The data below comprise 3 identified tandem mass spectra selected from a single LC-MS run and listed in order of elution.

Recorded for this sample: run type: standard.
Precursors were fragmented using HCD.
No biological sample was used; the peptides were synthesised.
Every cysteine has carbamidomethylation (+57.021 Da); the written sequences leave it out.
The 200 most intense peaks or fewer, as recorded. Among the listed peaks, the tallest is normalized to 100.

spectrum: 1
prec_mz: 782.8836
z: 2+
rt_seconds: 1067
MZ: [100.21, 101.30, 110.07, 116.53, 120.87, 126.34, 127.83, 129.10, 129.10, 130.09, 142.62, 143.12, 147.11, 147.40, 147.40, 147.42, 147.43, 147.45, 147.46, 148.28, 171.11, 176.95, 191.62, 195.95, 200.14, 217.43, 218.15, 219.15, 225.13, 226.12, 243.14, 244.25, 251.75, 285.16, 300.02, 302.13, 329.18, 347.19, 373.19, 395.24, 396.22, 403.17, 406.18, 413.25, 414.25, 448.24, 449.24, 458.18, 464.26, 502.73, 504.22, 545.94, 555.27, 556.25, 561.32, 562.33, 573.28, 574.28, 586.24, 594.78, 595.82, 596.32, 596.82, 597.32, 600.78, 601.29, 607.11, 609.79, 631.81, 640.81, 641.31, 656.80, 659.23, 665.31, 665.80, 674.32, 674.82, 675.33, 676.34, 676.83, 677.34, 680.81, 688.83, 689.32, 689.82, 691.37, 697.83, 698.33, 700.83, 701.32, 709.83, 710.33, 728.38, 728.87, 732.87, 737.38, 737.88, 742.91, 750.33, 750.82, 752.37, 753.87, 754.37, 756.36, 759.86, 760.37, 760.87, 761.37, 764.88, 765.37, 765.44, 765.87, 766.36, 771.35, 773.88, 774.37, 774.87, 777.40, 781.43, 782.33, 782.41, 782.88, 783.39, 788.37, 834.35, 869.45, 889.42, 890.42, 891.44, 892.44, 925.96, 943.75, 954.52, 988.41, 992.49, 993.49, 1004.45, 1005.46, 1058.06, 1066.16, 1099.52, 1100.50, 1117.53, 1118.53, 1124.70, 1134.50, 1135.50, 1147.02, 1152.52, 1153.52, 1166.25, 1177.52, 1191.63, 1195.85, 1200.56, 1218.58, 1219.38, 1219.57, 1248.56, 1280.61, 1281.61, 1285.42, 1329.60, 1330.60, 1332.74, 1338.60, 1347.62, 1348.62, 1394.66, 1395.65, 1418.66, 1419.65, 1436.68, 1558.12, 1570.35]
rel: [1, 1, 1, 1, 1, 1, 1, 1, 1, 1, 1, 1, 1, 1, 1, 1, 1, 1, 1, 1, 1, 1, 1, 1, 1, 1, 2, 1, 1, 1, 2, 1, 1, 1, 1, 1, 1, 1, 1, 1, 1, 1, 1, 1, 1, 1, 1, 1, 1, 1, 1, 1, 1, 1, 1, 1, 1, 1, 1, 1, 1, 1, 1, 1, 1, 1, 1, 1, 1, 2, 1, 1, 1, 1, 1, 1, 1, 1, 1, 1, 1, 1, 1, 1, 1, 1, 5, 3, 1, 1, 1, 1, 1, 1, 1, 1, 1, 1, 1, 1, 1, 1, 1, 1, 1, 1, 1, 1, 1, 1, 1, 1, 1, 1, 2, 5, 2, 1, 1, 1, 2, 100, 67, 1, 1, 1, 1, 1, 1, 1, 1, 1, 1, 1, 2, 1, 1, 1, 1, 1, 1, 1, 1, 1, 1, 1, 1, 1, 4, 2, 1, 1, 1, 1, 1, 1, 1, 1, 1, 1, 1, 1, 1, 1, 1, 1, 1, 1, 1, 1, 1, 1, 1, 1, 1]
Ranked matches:
* GINKCTNTDITEAK - 99%
Elemental formula: C63H109N19O25S; Precursor mass error: -2.3 ppm; Explained intensity: 93%; Observed mass: 1563.753 Da
Peak labels: 782.88: parent^2, 783.39: parent^2 isotope, 774.37: parent-NH3^2, 697.83: y12^2, 1152.52: y10, 698.33: y12^2 isotope, 773.88: parent-H2O^2, 992.49: y9, 218.15: y2, 640.81: y11^2, 1153.52: y10 isotope, 243.14: internal NK, 774.87: parent-NH3^2 isotope, 448.24: y4, 561.32: y5, 1347.62: b12, 285.16: b3, 573.28: b5, 413.25: b4, 1004.45: b9, 891.44: y8, 641.31: y11^2 isotope, 129.10: y1-H2O, 1117.53: b10, 993.49: y9 isotope, 1418.66: b13, 1280.61: y11, 1348.62: b12 isotope, 347.19: y3, 171.11: b2, 777.40: y7, 147.11: y1, 674.32: b6, 396.22: b4-NH3, 143.12: a2, 754.37: y13^2, 689.32: y12-NH3^2, 1394.66: y12, 689.82: y12-NH3^2 isotope, 788.37: b7, 1118.53: b10 isotope, 1419.65: b13 isotope, 395.24: b4-H2O, 562.33: y5 isotope, 1135.50: y10-NH3, 709.83: b13^2, 1218.58: b11, 665.80: b12-NH3^2, 665.31: b12-H2O^2, 555.27: b5-H2O, 130.09: y1-NH3, 600.78: b11-H2O^2, 1330.60: b12-NH3, 609.79: b11^2, 414.25: b4 isotope, 889.42: b8, 601.29: b11-H2O^2 isotope, 892.44: y8 isotope, 710.33: b13^2 isotope, 1281.61: y11 isotope, 329.18: y3-H2O, 502.73: b9^2, 574.28: b5 isotope, 1329.60: b12-H2O, 701.32: b13-NH3^2, 1395.65: y12 isotope, 1134.50: y10-H2O, 403.17: internal NKC, 1099.52: b10-H2O, 302.13: internal TEA, 449.24: y4 isotope, 700.83: b13-H2O^2, 1100.50: b10-NH3, 556.25: b5-NH3, 504.22: internal NKCT, 200.14: y2-H2O, 688.83: y12-H2O^2, 771.35: b7-NH3, 675.33: b6 isotope, 631.81: y11-H2O^2, 219.15: y2 isotope, 890.42: b8 isotope

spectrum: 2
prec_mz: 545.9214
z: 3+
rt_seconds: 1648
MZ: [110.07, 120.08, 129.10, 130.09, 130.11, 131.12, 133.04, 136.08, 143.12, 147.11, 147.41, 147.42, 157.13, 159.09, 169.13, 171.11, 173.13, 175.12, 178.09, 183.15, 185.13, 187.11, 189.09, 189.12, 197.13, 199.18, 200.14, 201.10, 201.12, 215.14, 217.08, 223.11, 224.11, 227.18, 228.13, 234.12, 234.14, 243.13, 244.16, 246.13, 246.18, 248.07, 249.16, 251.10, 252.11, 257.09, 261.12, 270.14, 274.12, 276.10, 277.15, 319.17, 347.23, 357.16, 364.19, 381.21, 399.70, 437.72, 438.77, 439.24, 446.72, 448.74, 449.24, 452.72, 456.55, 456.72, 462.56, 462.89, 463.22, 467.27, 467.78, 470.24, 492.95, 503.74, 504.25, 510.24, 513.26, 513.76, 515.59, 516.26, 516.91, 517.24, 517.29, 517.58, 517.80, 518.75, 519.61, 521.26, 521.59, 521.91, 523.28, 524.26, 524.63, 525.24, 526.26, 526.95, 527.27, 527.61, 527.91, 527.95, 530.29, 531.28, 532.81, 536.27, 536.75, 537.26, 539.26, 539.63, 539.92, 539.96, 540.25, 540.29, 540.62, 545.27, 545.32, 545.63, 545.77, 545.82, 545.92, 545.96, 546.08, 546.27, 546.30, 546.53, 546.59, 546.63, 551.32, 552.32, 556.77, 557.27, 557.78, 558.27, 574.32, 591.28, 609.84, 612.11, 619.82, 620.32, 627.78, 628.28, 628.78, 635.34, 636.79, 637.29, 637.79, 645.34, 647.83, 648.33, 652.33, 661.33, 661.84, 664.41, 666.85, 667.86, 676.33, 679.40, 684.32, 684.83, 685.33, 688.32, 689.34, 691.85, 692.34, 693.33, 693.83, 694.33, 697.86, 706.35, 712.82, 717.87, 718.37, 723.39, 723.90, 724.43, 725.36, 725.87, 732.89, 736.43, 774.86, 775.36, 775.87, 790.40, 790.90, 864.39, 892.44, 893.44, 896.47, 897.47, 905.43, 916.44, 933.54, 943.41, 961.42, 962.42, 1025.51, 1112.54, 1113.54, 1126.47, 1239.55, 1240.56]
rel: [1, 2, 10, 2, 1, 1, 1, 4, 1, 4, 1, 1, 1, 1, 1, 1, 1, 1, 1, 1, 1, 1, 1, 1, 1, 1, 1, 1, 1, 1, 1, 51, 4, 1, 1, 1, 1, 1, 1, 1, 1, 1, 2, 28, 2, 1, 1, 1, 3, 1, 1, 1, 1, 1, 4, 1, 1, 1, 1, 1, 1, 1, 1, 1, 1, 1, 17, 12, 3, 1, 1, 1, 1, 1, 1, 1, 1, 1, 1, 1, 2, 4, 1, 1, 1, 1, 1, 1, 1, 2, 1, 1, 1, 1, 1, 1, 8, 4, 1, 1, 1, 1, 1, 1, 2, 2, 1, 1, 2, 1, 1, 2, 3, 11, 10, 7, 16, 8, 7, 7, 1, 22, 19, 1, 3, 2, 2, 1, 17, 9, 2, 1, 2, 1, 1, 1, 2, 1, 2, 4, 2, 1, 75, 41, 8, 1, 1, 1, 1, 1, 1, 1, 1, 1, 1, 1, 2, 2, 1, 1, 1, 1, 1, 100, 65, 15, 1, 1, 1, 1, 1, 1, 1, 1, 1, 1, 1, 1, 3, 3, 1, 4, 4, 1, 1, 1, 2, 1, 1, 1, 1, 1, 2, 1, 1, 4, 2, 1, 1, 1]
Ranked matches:
* SYICSECGKGFTVK - 99%
Elemental formula: C70H110N18O23S2; Precursor mass error: -0.5 ppm; Explained intensity: 70%; Observed mass: 1634.742 Da
Peak labels: 693.33: y12^2, 636.79: y11^2, 693.83: y12^2 isotope, 223.11: a2, 637.29: y11^2 isotope, 251.10: b2, 556.77: y10^2, 462.56: y12^3, 694.33: y12^2 2nd isotope, 462.89: y12^3 isotope, 129.10: y1-H2O, 557.27: y10^2 isotope, 637.79: y11^2 2nd isotope, 545.92: parent^3, 147.11: y1, 628.28: y11-NH3^2, 224.11: a2 isotope, 364.19: b3, 1112.54: y10, 136.08: imm(Y), 274.12: internal IC, 774.86: y13^2, 775.36: y13^2 isotope, 463.22: y12^3 2nd isotope, 684.83: y12-H2O^2 isotope, 249.16: internal YI-CO, 627.78: y11-H2O^2, 684.32: y12-H2O^2, 120.08: imm(F), 252.11: b2 isotope, 551.32: y5, 516.91: y13^3, 1113.54: y10 isotope, 539.92: parent-H2O^3, 628.78: y11-NH3^2 isotope, 557.78: y10^2 2nd isotope, 896.47: y8, 130.09: y1-NH3, 513.26: y9^2, 736.43: y7, 1025.51: y9, 133.04: imm(C(cam)), 448.74: y8^2, 504.25: y9-H2O^2, 246.18: y2, 246.13: internal IC-CO, 540.25: parent-NH3^3, 189.09: internal SE-CO, 513.76: y9^2 isotope, 217.08: internal SE, 449.24: y8^2 isotope, 347.23: y3, 685.33: y12-H2O^2 2nd isotope, 897.47: y8 isotope, 173.13: internal TV-CO, 552.32: y5 isotope, 775.87: y13^2 2nd isotope, 130.11: y1-H2O isotope, 248.07: internal CS, 201.12: internal TV, 277.15: internal YI

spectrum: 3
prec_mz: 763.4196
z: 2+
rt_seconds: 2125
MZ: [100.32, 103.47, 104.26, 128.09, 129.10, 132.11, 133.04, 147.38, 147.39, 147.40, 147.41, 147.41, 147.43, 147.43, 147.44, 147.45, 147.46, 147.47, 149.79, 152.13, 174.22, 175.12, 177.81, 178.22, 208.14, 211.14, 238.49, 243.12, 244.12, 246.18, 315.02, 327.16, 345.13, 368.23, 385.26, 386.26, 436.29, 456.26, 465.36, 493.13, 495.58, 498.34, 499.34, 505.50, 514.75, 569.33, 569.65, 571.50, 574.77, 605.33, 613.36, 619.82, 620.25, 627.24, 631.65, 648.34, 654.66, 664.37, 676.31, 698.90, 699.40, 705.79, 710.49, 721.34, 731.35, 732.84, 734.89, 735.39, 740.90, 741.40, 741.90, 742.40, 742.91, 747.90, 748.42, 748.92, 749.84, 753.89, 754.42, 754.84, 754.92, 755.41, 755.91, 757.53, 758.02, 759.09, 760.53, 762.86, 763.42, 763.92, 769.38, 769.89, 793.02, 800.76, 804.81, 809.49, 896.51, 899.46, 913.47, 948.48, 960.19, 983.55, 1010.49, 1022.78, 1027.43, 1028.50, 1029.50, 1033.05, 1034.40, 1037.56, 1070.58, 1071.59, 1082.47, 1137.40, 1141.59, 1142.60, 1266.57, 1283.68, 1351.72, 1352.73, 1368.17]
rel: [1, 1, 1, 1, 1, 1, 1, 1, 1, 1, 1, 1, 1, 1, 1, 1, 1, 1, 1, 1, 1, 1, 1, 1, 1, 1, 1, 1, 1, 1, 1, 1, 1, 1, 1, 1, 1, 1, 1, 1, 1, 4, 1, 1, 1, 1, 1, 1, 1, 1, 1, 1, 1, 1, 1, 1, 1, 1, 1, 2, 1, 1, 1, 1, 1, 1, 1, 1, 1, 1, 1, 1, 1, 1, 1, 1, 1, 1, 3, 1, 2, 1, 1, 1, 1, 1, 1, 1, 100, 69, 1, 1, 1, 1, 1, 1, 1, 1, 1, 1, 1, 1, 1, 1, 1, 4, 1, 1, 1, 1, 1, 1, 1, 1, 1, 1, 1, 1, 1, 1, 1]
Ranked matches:
* EGLRSSSPVDLPLR - 99%
Elemental formula: C65H112N20O22; Precursor mass error: -0.9 ppm; Explained intensity: 98%; Observed mass: 1524.825 Da
Peak labels: 763.42: parent^2, 763.92: parent^2 isotope, 498.34: y4, 1028.50: b10, 754.42: parent-H2O^2, 754.92: parent-H2O^2 isotope, 698.90: y13^2, 1029.50: b10 isotope, 699.40: y13^2 isotope, 499.34: y4 isotope, 755.41: parent-H2O^2 2nd isotope, 1141.59: b11, 175.12: y1, 368.23: y3-NH3, 385.26: y3, 1070.58: y10, 809.49: y7, 1142.60: b11 isotope, 1351.72: b13, 1352.73: b13 isotope, 456.26: b4, 755.91: parent-H2O^2 3rd isotope, 1010.49: b10-H2O, 983.55: y9, 1071.59: y10 isotope, 613.36: y5, 619.82: b12^2, 896.51: y8, 913.47: b9, 605.33: y11-NH3^2, 386.26: y3 isotope, 514.75: b10^2, 211.14: internal LP